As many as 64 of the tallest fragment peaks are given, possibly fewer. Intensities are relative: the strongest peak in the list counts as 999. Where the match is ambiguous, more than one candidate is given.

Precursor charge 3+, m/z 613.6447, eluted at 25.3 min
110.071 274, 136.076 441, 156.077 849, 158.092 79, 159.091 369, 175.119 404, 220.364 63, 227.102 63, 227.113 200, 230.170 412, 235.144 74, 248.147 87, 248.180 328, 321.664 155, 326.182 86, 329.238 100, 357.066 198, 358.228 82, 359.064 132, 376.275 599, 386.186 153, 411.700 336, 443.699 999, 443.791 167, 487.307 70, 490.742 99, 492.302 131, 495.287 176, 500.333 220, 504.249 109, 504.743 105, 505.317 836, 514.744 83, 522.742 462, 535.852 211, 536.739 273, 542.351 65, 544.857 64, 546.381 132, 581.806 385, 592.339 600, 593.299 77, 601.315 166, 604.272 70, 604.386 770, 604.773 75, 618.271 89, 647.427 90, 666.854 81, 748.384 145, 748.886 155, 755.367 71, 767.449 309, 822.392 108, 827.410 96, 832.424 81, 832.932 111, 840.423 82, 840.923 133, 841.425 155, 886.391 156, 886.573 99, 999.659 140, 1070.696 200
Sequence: [+229.1629]-QHM[+15.9949]EDWYVEK[+229.1629]
Chance of being right: 99%
Modifications: a TMT 6/10/11-plex tag on the N-terminus, oxidation on M3 and a TMT 6/10/11-plex tag on K10
Elemental formula: C77[13C]8H125N17[15N]2O24S
Precursor error: +2.6 ppm
Share of listed intensity explained: 45%
Neutral mass: 1837.912 Da
Stretches of unproven order: none
Assignments: 443.699 [b5 2+], 505.317 [y2], 604.386 [y3], 376.275 [y1], 136.076 [imm(Y)], 230.170 [cleaved tag], 159.091 [imm(W)], 767.449 [y4], 110.071 [imm(H)], 536.739 [b6 2+], 495.287 [b2], 886.391 [b5], 321.664 [b3 2+], 386.186 [b4 2+], 822.392 [b5-CH4SO], 618.271 [b7 2+], 248.147 [b2 2+], 358.228 [b1], 487.307 [y2-H2O]

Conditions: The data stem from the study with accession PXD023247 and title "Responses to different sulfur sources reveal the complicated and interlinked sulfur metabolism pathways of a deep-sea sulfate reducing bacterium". The biological source of the sample is Oceanidesulfovibrio marinus. Sample conditions: run type: fraction series; strain: CS1; material: cells. Digestion protease: trypsin. The instrument in this experiment was Q Exactive Plus; ions were fragmented by HCD.